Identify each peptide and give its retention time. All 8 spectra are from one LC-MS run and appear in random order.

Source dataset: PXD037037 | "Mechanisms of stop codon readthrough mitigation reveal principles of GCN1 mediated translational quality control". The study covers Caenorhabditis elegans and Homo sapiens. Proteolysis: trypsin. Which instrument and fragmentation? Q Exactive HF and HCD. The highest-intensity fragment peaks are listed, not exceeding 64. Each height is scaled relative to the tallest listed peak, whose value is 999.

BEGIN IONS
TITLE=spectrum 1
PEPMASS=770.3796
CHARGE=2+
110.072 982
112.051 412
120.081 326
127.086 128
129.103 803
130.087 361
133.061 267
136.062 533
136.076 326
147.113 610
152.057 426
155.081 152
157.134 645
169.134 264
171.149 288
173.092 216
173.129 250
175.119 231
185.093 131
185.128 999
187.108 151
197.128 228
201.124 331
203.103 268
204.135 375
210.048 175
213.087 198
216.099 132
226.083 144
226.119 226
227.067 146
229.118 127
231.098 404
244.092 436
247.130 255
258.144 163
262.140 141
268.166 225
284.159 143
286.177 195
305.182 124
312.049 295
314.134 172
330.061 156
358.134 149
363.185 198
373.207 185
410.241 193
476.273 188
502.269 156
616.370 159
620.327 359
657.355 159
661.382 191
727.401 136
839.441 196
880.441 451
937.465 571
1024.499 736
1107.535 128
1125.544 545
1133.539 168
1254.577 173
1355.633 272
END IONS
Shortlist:
- IATETSGPYGSLTDK: high, 99%
Explained peaks: 129.10: y1-18 | 130.09: y1-17 | 136.08: imm Y | 147.11: y1 | 157.13: a2 | 185.13: b2 | 258.14: GSL internal | 262.14: y2 | 268.17: b3-18 | 286.18: b3 | 363.19: y3 | 476.27: y4 | 620.33: y6 | 880.44: y8 | 937.47: y9 | 1024.50: y10 | 1107.54: y11-18 | 1125.54: y11 | 1254.58: y12 | 1355.63: y13
RT (min): 70.8

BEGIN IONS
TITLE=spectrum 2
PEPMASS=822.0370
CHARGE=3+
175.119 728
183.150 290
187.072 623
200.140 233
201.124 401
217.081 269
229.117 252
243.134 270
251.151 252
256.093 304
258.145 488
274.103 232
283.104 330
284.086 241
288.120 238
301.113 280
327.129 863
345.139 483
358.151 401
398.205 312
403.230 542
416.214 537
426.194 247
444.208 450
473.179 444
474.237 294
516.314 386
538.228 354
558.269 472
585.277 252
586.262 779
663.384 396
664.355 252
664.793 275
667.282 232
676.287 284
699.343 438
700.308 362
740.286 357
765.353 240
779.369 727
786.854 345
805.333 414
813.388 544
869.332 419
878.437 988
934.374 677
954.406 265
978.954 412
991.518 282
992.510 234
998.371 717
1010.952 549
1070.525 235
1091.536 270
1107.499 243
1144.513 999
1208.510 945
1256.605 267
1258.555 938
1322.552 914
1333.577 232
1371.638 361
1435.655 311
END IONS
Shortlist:
- ADTGVLDGYHINPLEESDM(+15.99)TDR: high, 99%
Explained peaks: 175.12: y1 | 187.07: b2 | 256.09: DTG-18 internal | 258.15: TGV internal | 274.10: DTG internal | 288.12: b3 | 327.13: y5(2+) | 345.14: b4 | 358.15: GYH internal | 416.21: a5 | 426.19: b5-18 | 444.21: b5 | 473.18: DGYH internal | 538.23: y4 | 676.29: y6-64 | 740.29: y6 | 786.85: y13(2+) | 805.33: y7-64 | 869.33: y7 | 934.37: y8-64 | 954.41: y16(2+) | 978.95: y17-64(2+) | 998.37: y8 | 1010.95: y17(2+) | 1144.51: y10-64 | 1208.51: y10 | 1256.61: b12 | 1258.56: y11-64 | 1322.55: y11 | 1371.64: y12-64 | 1435.66: y12
RT (min): 118.8

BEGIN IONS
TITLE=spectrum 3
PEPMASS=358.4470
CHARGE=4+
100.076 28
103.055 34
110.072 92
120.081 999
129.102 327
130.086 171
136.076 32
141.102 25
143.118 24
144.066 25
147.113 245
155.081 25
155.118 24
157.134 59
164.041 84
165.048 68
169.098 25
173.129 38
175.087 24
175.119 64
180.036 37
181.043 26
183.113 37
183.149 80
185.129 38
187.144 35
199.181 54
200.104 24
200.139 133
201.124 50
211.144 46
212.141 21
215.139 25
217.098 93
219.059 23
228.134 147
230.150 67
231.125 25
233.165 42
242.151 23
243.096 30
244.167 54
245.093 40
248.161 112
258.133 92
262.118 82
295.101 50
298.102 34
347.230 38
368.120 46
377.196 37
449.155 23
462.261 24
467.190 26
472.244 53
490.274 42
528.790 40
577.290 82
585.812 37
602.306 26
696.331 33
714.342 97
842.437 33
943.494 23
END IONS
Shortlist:
- LFNLTKHDDVTK: high, 99%
Explained peaks: 110.07: imm H | 120.08: imm F | 129.10: y1-18 | 130.09: y1-17 | 147.11: y1 | 173.13: VT-28 internal | 183.11: VT-18 internal | 187.14: LT-28 internal | 200.14: NL-28 internal | 201.12: VT internal | 215.14: LT internal | 228.13: NL internal | 230.15: y2-18 | 233.17: a2 | 248.16: y2 | 262.12: FN internal | 347.23: y3 | 368.12: HDD internal | 462.26: y4 | 467.19: HDDV internal | 472.24: y8(2+) | 528.79: y9(2+) | 577.29: y5 | 585.81: y10(2+) | 696.33: y6-18 | 714.34: y6 | 842.44: y7 | 943.49: y8
RT (min): 57.4

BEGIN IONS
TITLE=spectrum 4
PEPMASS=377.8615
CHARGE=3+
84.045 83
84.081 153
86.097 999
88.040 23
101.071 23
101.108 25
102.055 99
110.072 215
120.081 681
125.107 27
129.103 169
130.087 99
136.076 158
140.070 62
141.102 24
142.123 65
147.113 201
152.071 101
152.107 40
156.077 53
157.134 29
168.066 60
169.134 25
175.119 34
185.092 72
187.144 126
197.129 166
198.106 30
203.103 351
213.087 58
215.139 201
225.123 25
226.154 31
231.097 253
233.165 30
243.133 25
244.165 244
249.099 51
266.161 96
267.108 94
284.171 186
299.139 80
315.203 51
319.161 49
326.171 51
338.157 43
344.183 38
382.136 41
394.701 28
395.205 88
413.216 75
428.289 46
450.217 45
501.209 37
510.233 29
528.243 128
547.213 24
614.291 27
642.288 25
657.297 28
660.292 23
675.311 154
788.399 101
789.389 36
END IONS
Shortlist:
- LTELFDEHK: high, 99%
Explained peaks: 84.05: imm E-18 | 84.08: imm K-17 | 86.10: imm L/I | 88.04: imm D | 101.11: imm K | 102.06: imm E | 110.07: imm H | 120.08: imm F | 129.10: y1-18 | 130.09: y1-17 | 147.11: y1 | 187.14: a2 | 197.13: b2-18 | 198.11: y3-18(2+) | 203.10: TE-28 internal | 213.09: TE-18 internal | 215.14: b2 | 225.12: EL-18 internal | 231.10: TE internal | 243.13: EL internal | 249.10: EH-18 internal | 266.16: y2-18 | 267.11: EH internal | 284.17: y2 | 326.17: b3-18 | 338.16: y5(2+) | 344.18: b3 | 382.14: DEH internal | 394.70: y6(2+) | 395.21: y3-18 | 413.22: y3 | 450.22: y7-18(2+) | 510.23: y4-18 | 528.24: y4 | 657.30: y5-18 | 675.31: y5 | 788.40: y6
RT (min): 62.5

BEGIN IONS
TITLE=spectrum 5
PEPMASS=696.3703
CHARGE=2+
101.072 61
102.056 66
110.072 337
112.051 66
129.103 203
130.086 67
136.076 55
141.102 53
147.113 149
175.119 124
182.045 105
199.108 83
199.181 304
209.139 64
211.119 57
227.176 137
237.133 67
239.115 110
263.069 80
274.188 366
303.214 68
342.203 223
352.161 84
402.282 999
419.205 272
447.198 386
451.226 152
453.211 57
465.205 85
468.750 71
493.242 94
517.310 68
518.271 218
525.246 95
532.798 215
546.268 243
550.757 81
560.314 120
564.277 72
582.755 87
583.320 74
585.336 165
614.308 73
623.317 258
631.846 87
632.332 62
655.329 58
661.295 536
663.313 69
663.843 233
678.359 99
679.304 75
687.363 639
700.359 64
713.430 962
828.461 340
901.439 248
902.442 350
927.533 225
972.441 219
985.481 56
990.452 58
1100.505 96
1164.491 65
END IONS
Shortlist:
- EPTHVDPVDVRK: high, 99%
Explained peaks: 102.06: a1 | 110.07: imm H | 129.10: y1-18 | 130.09: y1-17 | 147.11: y1 | 199.11: a2 | 209.14: HV-28 internal | 211.12: TH-28 internal | 237.13: HV internal | 239.12: TH internal | 303.21: y2 | 352.16: HVD internal | 402.28: y3 | 447.20: b4-18 | 453.21: THVD internal | 465.21: b4 | 517.31: y4 | 532.80: y9(2+) | 546.27: b5-18 | 564.28: b5 | 583.32: y10(2+) | 614.31: b11-18(2+) | 623.32: b11(2+) | 631.85: y11(2+) | 661.30: b6-18 | 679.30: b6 | 687.36: precursor-18(2+) | 713.43: y6 | 828.46: y7 | 927.53: y8 | 972.44: b9-18 | 990.45: b9
RT (min): 34.3

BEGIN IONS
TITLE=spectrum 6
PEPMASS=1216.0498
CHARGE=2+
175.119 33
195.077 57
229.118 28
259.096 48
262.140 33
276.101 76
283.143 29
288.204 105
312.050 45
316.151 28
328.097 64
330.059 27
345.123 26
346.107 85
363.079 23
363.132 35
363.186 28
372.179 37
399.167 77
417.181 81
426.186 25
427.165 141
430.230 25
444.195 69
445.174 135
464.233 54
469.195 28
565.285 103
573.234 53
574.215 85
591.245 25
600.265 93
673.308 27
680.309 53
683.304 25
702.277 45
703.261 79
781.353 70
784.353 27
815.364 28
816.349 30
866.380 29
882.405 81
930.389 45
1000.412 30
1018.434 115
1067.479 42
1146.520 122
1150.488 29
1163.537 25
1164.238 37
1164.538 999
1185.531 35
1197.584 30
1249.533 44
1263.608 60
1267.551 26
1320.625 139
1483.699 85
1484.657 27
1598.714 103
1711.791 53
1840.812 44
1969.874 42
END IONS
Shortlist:
- QM(+15.99)SVEELDYGVPGQTTDTTTDK: high, 99%
Explained peaks: 229.12: VE internal | 262.14: y2 | 276.10: b2 | 316.15: SVE internal | 345.12: b3-18 | 346.11: b3-17 | 363.13: b3 | 363.19: y3 | 372.18: EEL internal | 444.20: b4-18 | 445.17: b4-17 | 464.23: y4 | 565.29: y5 | 573.23: b5-18 | 574.22: b5-17 | 591.25: b5 | 600.27: PGQTTD internal | 680.31: y6 | 702.28: b6-18 | 703.26: b6-17 | 781.35: y7 | 815.36: b7-18 | 816.35: b7-17 | 882.41: y8 | 930.39: b8-18 | 1067.48: y10 | 1146.52: y11-18 | 1164.54: y11 | 1249.53: b11-18 | 1263.61: y12 | 1267.55: b11 | 1320.63: y13 | 1483.70: y14 | 1598.71: y15 | 1711.79: y16 | 1969.87: y18
RT (min): 93.5

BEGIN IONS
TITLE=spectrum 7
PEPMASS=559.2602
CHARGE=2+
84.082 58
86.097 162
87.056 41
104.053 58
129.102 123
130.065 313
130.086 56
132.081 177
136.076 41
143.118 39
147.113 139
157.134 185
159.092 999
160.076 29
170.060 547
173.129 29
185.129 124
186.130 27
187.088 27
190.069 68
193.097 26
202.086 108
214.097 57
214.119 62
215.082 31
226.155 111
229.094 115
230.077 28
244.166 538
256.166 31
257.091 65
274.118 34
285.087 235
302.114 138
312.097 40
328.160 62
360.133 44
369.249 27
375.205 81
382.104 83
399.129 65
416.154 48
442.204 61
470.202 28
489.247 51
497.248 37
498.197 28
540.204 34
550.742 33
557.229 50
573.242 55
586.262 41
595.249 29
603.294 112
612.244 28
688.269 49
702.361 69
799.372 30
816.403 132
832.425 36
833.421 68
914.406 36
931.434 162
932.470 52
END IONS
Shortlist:
- WDNVNNMPK: high, 99%
Explained peaks: 84.08: imm K-17 | 87.06: imm N | 104.05: imm M | 129.10: y1-18 | 130.09: y1-17 | 147.11: y1 | 159.09: imm W | 214.12: NV internal | 226.16: y2-18 | 229.09: NN internal | 230.08: DN internal | 244.17: y2 | 274.12: a2 | 302.11: b2 | 328.16: NVN internal | 360.13: NNM internal | 375.21: y3 | 399.13: b3-17 | 416.15: b3 | 442.20: NVNN internal | 489.25: y4 | 498.20: b4-17 | 550.74: precursor-17(2+) | 586.26: y5-17 | 603.29: y5 | 612.24: b5-17 | 702.36: y6 | 799.37: y7-17 | 816.40: y7 | 914.41: y8-17 | 931.43: y8
RT (min): 55.2

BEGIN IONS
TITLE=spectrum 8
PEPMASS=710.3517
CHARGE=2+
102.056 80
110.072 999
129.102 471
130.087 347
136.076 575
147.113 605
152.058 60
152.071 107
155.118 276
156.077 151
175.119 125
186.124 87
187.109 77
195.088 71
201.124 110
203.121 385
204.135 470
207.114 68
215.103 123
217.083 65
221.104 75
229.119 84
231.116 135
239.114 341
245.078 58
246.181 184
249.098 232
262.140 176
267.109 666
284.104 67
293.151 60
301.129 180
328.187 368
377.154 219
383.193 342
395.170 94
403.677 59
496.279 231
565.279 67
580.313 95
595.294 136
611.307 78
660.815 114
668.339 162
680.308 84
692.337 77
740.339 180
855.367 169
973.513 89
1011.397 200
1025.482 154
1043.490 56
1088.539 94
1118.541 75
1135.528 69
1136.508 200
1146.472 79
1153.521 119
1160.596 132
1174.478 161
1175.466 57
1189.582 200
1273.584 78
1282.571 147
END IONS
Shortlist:
- VMTDNAQRLEDK: high, 99%
Explained peaks: 102.06: imm E | 129.10: y1-18 | 130.09: y1-17 | 147.11: y1 | 203.12: a2 | 231.12: b2 | 262.14: y2 | 595.29: y10(2+) | 660.82: y11(2+) | 973.51: y8 | 1088.54: y9 | 1189.58: y10 | 1273.58: b11
Probably mixed in: HEQGIDC(+57.02)GGGYVK, charge 2, m/z 710.32; its peaks: 246.18: y2 | 267.11: b2 | 395.17: b3 | 580.31: y6 | 740.34: y7 | 855.37: y8 | 1011.40: b10 | 1282.57: y12
RT (min): 35.2